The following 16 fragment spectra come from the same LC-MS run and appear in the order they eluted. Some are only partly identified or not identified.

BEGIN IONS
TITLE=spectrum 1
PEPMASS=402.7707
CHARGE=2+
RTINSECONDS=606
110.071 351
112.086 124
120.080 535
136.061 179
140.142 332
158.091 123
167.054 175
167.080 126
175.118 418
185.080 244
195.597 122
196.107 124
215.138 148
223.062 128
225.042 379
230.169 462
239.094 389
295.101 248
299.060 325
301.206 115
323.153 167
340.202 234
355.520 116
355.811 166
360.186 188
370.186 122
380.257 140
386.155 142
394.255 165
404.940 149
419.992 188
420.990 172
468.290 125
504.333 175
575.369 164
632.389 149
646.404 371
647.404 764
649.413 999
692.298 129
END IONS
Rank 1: no peptide assigned

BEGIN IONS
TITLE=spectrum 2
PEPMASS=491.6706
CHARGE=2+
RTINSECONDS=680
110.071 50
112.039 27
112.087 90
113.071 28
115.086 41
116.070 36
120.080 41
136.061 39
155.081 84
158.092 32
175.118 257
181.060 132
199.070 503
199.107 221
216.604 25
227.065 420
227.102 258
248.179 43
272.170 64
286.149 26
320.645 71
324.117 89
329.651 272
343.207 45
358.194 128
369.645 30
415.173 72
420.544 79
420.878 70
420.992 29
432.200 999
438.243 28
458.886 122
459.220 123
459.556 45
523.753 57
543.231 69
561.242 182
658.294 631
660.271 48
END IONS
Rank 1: (+42.01)-S(+79.97)DPEPC(+57.02)R
Confidence: 0.85
Formula: C35H56N11O18PS
Marked peaks: Imm-R-NH3 at 112.09; y1-NH3 at 158.09; y1 at 175.12; int. PE-CO at 199.11; b2-H3PO4 at 227.07; int. PE at 227.10; y5-H2O^2+ at 320.65; b3-H3PO4 at 324.12; y5^2+ at 329.65; y3-NH3 at 415.17; y3 at 432.20; y4-H2O at 543.23; y4 at 561.24; y5 at 658.29

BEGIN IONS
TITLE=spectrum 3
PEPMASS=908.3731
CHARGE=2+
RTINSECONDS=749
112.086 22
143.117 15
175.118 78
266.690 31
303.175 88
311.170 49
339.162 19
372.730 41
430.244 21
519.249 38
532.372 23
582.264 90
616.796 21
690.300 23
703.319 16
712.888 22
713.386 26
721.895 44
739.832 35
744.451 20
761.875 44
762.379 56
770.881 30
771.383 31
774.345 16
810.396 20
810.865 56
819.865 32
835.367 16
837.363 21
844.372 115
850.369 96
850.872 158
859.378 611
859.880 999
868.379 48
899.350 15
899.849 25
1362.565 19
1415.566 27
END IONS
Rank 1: none found

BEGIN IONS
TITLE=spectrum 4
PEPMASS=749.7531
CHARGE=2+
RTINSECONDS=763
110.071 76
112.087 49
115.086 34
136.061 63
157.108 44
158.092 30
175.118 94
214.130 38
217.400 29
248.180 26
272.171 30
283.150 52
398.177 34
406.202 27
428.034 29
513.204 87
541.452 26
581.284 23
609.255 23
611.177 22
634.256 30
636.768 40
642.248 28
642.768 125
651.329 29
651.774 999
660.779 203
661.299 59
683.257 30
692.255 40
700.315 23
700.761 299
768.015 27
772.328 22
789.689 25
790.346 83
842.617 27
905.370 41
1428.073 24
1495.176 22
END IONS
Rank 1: no peptide assigned

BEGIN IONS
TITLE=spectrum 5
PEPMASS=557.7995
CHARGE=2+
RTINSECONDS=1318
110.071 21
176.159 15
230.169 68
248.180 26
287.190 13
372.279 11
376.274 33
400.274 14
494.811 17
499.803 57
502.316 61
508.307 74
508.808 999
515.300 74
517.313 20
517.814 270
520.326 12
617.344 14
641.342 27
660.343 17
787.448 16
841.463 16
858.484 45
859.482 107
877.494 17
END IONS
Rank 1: no confident match

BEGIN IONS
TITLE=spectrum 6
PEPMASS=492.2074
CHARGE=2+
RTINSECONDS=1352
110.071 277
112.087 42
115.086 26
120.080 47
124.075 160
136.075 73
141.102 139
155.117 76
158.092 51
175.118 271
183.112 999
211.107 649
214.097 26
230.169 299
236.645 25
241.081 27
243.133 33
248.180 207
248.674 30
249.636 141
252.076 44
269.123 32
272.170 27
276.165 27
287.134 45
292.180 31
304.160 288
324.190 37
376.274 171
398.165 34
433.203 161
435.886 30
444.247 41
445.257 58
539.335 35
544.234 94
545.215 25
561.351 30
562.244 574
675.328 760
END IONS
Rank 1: (+42.01)-S(+79.97)VIEEER
Confidence: 0.95
Formula: C37H63N10O19P
From protein: Zinc finger protein ZPR1 (zpr1, Q7ZTY3)
Marked peaks: Imm-R-NH3 at 112.09; y1-NH3 at 158.09; y1 at 175.12; b2-H3PO4 at 211.11; int. IE at 243.13; y2-NH3 at 287.13; y2 at 304.16; b3-H3PO4 at 324.19; y3 at 433.20; y4-H2O at 544.23; y4-NH3 at 545.22; y4 at 562.24; y5 at 675.33

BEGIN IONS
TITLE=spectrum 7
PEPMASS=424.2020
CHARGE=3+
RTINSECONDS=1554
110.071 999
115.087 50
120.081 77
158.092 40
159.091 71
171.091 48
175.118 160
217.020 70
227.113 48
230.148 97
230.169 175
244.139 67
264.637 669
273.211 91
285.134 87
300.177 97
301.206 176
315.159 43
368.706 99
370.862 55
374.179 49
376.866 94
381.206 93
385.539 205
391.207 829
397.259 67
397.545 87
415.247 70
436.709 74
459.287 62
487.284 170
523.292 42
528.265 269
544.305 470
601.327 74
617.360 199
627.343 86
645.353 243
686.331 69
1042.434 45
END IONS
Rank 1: (+229.16)-AWGTHFS(+79.97)R
Confidence: 0.98
Formula: C52[13C]4H81N15[15N]O16P
From protein: Nuclear protein MDM1 (mdm1, Q5RHU7)
Marked peaks: Imm-H at 110.07; Imm-F at 120.08; y1-NH3 at 158.09; Imm-W at 159.09; y1 at 175.12; whole tag at 230.17; y2-H3PO4 at 244.14; y4-H3PO4^2+ at 264.64; a1 at 273.21; int. HF at 285.13; b1 at 301.21; y5-H3PO4^2+ at 315.16; y3-H3PO4 at 391.21; y7-H3PO4^2+ at 436.71; a2 at 459.29; b2 at 487.28; y4-H3PO4 at 528.27; b3 at 544.31; a4 at 617.36; b4-H2O at 627.34; b4 at 645.35; y6-H3PO4 at 686.33

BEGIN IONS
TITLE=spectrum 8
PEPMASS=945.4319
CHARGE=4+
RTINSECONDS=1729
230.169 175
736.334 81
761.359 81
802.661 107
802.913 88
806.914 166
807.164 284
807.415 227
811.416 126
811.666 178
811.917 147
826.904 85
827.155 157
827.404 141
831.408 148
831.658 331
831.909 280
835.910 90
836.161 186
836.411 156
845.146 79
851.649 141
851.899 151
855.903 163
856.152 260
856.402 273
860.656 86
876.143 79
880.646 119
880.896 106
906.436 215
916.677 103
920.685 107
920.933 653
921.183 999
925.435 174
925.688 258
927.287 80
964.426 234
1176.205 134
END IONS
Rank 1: (+229.16)-NEC(+57.02)NQC(+57.02)K(+229.16)EPK(+229.16)PEGSGGGMS(+79.97)PMGGGFGGER
Confidence: 0.55
Other candidates: (+229.16)-NEC(+57.02)NQC(+57.02)K(+229.16)EPK(+229.16)PEGS(+79.97)GGGMSPMGGGFGGER - 0.05
The doubt is over which residue is modified.
Marked peaks, assuming the first: whole tag at 230.17; y8 at 736.33; b8^2+ at 761.36; p-H3PO4^4+ at 920.93; p-H3PO4^4+ isotope at 921.18; y10 at 964.43

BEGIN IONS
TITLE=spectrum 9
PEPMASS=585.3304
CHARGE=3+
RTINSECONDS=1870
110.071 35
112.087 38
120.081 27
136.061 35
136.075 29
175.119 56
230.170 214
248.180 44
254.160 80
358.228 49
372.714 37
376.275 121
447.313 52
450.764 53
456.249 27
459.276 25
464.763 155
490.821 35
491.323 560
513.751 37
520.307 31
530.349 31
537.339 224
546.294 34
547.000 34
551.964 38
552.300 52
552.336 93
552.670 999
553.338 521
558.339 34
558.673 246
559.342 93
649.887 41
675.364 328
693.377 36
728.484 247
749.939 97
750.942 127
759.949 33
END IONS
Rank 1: (+229.16)-QTFS(+79.97)PRPALAK(+229.16)
Confidence: 0.85
Formula: C71[13C]8H131N18[15N]2O22P
Marked peaks: Imm-R-NH3 at 112.09; Imm-F at 120.08; whole tag at 230.17; int. PR at 254.16; b1 at 358.23; y1 at 376.28; y2 at 447.31; b2 at 459.28; b6-H3PO4^2+ at 464.76; y7^2+ at 491.32; b6^2+ at 513.75; p-H3PO4^3+ at 552.67; y10-H3PO4^2+ at 649.89; b4-H3PO4 at 675.36; y5 at 728.48

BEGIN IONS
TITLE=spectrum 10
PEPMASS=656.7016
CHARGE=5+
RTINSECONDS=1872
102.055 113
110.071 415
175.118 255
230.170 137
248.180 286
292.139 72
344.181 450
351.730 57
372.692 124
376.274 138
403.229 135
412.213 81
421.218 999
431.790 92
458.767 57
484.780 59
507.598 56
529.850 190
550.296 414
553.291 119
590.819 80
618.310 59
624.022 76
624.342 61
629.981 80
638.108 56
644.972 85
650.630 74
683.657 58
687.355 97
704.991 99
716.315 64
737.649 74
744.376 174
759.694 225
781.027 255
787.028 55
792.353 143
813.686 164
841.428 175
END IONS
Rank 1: no confident match

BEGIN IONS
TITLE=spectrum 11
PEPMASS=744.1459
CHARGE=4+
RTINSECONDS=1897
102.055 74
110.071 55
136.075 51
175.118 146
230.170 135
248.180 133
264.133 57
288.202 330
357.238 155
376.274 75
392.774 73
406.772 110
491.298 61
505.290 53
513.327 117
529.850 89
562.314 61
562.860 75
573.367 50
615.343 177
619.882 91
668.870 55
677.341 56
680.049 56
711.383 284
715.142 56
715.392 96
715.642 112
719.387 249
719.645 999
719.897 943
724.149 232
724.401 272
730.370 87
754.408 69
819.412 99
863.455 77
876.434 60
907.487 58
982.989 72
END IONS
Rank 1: unassigned

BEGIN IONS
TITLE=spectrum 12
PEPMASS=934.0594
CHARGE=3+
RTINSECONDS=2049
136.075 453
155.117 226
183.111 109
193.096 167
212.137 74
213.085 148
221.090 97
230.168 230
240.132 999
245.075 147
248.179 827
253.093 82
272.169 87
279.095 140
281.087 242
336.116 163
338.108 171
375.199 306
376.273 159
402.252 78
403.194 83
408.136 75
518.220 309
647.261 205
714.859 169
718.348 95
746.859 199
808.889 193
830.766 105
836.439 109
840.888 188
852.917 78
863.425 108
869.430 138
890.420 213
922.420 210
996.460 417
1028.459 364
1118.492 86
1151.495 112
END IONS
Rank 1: unassigned

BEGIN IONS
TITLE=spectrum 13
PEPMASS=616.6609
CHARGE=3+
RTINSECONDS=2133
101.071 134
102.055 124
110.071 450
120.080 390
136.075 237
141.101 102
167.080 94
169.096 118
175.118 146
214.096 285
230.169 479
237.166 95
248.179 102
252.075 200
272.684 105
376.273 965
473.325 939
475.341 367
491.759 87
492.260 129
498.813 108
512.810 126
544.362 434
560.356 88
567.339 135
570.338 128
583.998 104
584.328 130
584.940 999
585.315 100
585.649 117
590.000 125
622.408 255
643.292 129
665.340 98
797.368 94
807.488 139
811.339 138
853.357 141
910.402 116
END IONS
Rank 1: (+229.16)-GS(+79.97)LDEVLQSHPK(+229.16)
Confidence: 0.60
Marked peaks: Imm-Q at 101.07; Imm-E at 102.06; Imm-H at 110.07; whole tag at 230.17; y2^2+ at 237.17; y1 at 376.27; y2 at 473.33; p-H3PO4^3+ at 584.00; p-H3PO4^3+ isotope at 584.33; b5 at 811.34; b6 at 910.40

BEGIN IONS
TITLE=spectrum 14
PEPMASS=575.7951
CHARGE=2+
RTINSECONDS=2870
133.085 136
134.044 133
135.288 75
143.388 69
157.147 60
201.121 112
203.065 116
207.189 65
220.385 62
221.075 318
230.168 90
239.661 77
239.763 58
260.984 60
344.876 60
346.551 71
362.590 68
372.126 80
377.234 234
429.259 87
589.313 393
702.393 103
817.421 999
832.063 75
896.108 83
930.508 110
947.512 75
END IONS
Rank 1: (+229.16)-FPDLDLSD
Confidence: 0.95
Formula: C49[13C]4H80N9[15N]O18
From protein: RNA helicase (dhx58, F1QUY3)
Marked peaks: y1 at 134.04; int. LS at 201.12; y2-H2O at 203.07; y2 at 221.08; whole tag at 230.17; b1 at 377.23; b3 at 589.31; b4 at 702.39; b5 at 817.42; b6 at 930.51

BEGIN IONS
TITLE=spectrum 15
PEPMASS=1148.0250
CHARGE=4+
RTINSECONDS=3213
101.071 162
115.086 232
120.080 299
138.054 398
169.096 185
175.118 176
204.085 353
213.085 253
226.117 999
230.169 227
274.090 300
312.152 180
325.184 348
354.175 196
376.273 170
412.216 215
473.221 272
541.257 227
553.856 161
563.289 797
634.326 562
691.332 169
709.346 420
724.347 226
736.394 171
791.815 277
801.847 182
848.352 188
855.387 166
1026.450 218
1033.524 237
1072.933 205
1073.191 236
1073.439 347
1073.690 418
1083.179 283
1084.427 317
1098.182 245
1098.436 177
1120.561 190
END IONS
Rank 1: unassigned

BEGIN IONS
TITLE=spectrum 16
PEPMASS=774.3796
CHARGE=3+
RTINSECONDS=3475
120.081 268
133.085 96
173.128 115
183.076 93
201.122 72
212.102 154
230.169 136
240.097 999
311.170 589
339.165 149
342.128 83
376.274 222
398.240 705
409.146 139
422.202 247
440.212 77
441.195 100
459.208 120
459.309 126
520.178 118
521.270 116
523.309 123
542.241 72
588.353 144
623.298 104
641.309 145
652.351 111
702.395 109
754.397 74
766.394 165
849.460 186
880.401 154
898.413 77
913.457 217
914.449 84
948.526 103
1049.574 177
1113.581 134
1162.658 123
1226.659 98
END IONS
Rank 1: (+42.01)-AS(+79.97)GVTVEETVLTVFNEM(+15.99)K(+229.16)
Confidence: 0.99
Formula: C95[13C]4H163N21[15N]O37PS
From protein: Cofilin-1 (cfl1, Q6TH32)
Marked peaks: Imm-F at 120.08; int. VT-CO at 173.13; b2-H3PO4 at 183.08; int. VT at 201.12; whole tag at 230.17; b3-H3PO4 at 240.10; b4-H3PO4 at 339.17; y1 at 376.27; b5-H3PO4 at 440.21; int. TVEE at 459.21; y2-CH4SO at 459.31; b5-H2O at 520.18; y2 at 523.31; y3-CH4SO at 588.35; y3 at 652.35; y4-CH4SO at 702.40; y4 at 766.39; y5-CH4SO at 849.46; b9-H3PO4 at 898.41; y5 at 913.46; y6-CH4SO at 948.53; y7-CH4SO at 1049.57; y7 at 1113.58; y8-CH4SO at 1162.66; y8 at 1226.66

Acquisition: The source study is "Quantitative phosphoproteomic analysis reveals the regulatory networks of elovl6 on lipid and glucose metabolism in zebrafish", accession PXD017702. Organism: Danio rerio. Recorded for this sample: material: liver; extract: IMAC phosphopeptide enrichment; tmt mix: wild type and elovl6 knockout livers. The enzyme used for digestion was trypsin. For these measurements the instrument was Q Exactive Plus and fragmentation was done by HCD.